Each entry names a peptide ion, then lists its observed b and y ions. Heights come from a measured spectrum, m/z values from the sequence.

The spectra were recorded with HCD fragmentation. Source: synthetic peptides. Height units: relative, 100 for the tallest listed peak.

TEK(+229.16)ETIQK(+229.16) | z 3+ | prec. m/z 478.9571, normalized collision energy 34
231.098 / 15% b2
294.681 / 14% b3++
309.213 / 5% y3++
359.203 / 11% b4++
376.276 / 43% y1
409.727 / 9% b5++
504.334 / 100% y2
588.355 / 24% b3
602.887 / 15% y6++
617.418 / 41% y3
717.398 / 13% b4
718.466 / 7% y4
818.446 / 12% b5

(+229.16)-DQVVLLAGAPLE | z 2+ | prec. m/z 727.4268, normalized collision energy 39
148.060 / 5% y1
261.145 / 34% y2
345.197 / 11% b1
358.197 / 68% y3
429.234 / 3% y4
473.256 / 31% b2
572.324 / 52% b3
671.393 / 86% b4
783.461 / 5% y8
784.477 / 100% b5
897.561 / 31% b6
968.598 / 20% b7
1025.619 / 21% b8
1096.656 / 6% b9

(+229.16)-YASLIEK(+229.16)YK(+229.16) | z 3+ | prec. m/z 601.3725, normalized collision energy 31
376.276 / 50% y1
393.234 / 60% b1
448.802 / 90% y3++
464.271 / 30% b2
513.323 / 40% y4++
539.339 / 40% y2
551.303 / 20% b3
569.865 / 30% y5++
626.407 / 20% y6++
632.389 / 50% b7++
664.387 / 30% b4
669.924 / 60% y7++
705.442 / 100% y8++
713.921 / 30% b8++
777.471 / 20% b5
906.513 / 30% b6

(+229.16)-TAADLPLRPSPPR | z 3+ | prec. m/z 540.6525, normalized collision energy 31
175.119 / 2% y1
331.218 / 1% b1
369.224 / 1% y3
402.255 / 1% b2
460.277 / 2% y8++
473.292 / 1% b3
516.819 / 100% y9++
534.324 / 5% b8++
553.309 / 8% y5
588.319 / 54% b4
626.367 / 5% b10++
645.370 / 2% y12++
701.403 / 7% b5
723.419 / 3% b12++

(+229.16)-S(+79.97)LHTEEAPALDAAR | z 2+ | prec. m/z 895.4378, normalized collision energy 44
175.119 / 61% y1
246.156 / 7% y2
317.193 / 100% y3
432.220 / 8% y4
545.304 / 3% y5
616.341 / 2% y6
713.394 / 12% y7
784.431 / 13% y8
913.474 / 5% y9
1042.516 / 4% y10
1143.564 / 6% y11
1280.623 / 2% y12

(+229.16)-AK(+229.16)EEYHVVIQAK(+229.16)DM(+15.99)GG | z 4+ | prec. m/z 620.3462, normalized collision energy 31
133.061 / 1% y2
280.096 / 4% y3
394.258 / 2% b3++
395.123 / 3% y4
406.229 / 100% b6+++
412.213 / 2% y6++
439.252 / 83% b7+++
458.779 / 11% b4++
472.275 / 72% b8+++
476.242 / 5% y7++
509.969 / 21% b9+++
532.784 / 6% y8++
540.310 / 45% b5++
552.656 / 20% b10+++
576.335 / 7% b11+++
608.840 / 97% b6++
658.374 / 38% b7++
695.421 / 11% b12+++
707.908 / 30% b8++
733.763 / 7% b13+++
752.381 / 11% y5
764.450 / 8% b9++
823.418 / 19% y6
828.480 / 2% b10++
863.998 / 1% b11++
951.477 / 13% y7
1064.561 / 11% y8
1079.614 / 1% b5
1163.629 / 4% y9

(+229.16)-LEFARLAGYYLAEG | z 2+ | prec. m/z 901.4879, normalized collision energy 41
205.082 / 14% y2
276.119 / 12% y3
343.254 / 66% b1
389.203 / 2% y4
472.297 / 100% b2
515.816 / 7% b7++
544.327 / 41% b8++
619.365 / 47% b3
625.858 / 77% b9++
690.402 / 42% b4
707.390 / 77% b10++
763.932 / 26% b11++
799.451 / 10% b12++
846.503 / 9% b5
863.972 / 4% b13++
1087.646 / 8% b8
1112.573 / 3% y10
1183.611 / 6% y11
1250.709 / 16% b9
1330.679 / 13% y12
1413.773 / 17% b10
1459.722 / 9% y13

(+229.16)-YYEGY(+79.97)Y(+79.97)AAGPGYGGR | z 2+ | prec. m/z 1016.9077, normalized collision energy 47
175.119 / 60% y1
232.140 / 18% y2
289.162 / 25% y3
393.234 / 100% b1
452.225 / 17% y4
509.247 / 6% y5
556.297 / 33% b2
606.299 / 34% y6
663.321 / 31% y7
685.339 / 34% b3
734.358 / 17% y8
742.361 / 31% b4
805.395 / 8% y9
985.391 / 23% b5
1228.420 / 7% b6

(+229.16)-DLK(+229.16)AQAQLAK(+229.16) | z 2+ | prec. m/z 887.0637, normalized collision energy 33
345.197 / 2% b1
376.276 / 4% y1
447.313 / 2% y2
560.397 / 2% y3
607.369 / 1% b7++
658.427 / 1% y8++
663.911 / 1% b8++
688.456 / 1% y4
699.429 / 1% b9++
714.969 / 11% y9++
759.493 / 1% y5
815.539 / 2% b3
886.576 / 17% b4
887.551 / 100% y6
958.588 / 2% y7
1014.635 / 1% b5
1326.815 / 1% b8

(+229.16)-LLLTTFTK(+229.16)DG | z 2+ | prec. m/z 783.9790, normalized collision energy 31
343.254 / 59% b1
456.338 / 59% b2
548.324 / 10% y3
569.422 / 45% b3
649.372 / 17% y4
670.470 / 22% b4
688.950 / 28% b8++
746.463 / 100% b9++
771.518 / 12% b5
796.440 / 18% y5
897.488 / 22% y6
918.586 / 6% b6
998.536 / 38% y7
1019.634 / 5% b7
1111.620 / 32% y8
1224.704 / 31% y9

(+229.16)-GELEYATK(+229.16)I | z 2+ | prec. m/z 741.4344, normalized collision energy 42
287.192 / 23% b1
416.234 / 85% b2
489.360 / 24% y2
529.318 / 35% b3
590.407 / 29% y3
658.361 / 100% b4
661.445 / 22% y4
675.887 / 7% b8++
821.424 / 47% b5
824.508 / 18% y5
892.461 / 30% b6
953.551 / 9% y6
993.509 / 11% b7
1066.635 / 5% y7

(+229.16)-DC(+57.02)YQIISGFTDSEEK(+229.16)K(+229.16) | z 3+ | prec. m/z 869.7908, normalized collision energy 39
345.197 / 49% b1
367.270 / 16% y2++
376.276 / 45% y1
431.792 / 11% y3++
496.313 / 4% y4++
505.228 / 43% b2
539.829 / 63% y5++
597.343 / 5% y6++
647.866 / 5% y7++
668.291 / 31% b3
721.401 / 4% y8++
733.534 / 12% y2
749.911 / 5% y9++
793.427 / 13% y10++
796.350 / 100% b4
849.969 / 4% y11++
862.576 / 8% y3
906.511 / 4% y12++
909.434 / 52% b5
1022.518 / 17% b6
1078.651 / 11% y5
1109.550 / 7% b7
1166.571 / 5% b8
1193.678 / 5% y6
1294.725 / 4% y7
1313.640 / 3% b9
1585.847 / 4% y10